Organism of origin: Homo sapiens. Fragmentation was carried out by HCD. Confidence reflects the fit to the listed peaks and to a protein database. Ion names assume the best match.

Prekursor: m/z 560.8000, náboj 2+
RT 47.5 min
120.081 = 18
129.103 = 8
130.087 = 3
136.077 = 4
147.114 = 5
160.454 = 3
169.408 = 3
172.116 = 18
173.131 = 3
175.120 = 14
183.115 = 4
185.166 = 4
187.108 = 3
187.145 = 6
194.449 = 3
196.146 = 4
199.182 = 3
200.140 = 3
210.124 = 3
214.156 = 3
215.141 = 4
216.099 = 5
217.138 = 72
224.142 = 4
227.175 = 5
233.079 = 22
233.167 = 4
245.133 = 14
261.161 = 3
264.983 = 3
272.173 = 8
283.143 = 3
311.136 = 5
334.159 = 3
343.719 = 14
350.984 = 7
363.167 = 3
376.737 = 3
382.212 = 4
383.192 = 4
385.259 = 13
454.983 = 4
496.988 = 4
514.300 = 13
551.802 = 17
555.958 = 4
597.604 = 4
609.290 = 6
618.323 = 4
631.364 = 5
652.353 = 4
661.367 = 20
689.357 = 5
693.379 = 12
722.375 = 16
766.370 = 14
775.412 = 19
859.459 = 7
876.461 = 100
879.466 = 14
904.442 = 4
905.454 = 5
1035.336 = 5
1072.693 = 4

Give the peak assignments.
{"120.08": "imm F", "175.12": "y1", "187.15": "internal IT-CO", "215.14": "internal IT", "216.10": "internal TN", "217.14": "a2", "245.13": "b2", "272.17": "y2", "363.17": "internal TNF", "385.26": "y3", "514.30": "y4", "661.37": "y5", "775.41": "y6", "876.46": "y7"}

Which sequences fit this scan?
MITNFELPR (confidence 0.90)

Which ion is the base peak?
At m/z 876.461: y7, corresponding to the last 7 residues (TNFELPR), charge 1+.

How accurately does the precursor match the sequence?
Error in ppm: +9.6 (calculated m/z 560.7946).